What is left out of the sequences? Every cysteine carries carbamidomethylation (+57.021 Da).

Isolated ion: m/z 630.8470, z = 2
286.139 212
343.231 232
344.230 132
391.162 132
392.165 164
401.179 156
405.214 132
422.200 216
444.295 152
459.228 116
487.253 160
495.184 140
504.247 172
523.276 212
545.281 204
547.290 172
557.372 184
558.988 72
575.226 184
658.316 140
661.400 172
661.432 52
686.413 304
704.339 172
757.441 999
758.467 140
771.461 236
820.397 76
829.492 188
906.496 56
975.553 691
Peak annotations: b3 at 286.14, y3 at 343.23, b5 at 504.25, y5 at 557.37, y6 at 686.41, y7 at 757.44, y9 at 975.55
Proposed sequence: DGLFAAEITPVK [90%]
Mods: none
Theoretical neutral mass: 1259.6762 Da
Error: +2.6 ppm
Bond coverage: 5 of 11
From protein: Beta-ketothiolase (phbA-2, Q577L1)
Residues: 196-207
Species: Brucella abortus
Stretches of unproven order: D1-L3, F4-A5, I8-T9, P10-K12

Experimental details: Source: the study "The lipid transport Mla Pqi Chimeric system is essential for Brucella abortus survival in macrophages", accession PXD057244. Sampled organism(s): Brucella abortus. Recorded for this sample: material: cell lysate; extract: Strep-tag affinity pull-down of MpcA (MagStrep XT beads). The enzyme used for digestion was trypsin. Note that the instrument was timsTOF Pro.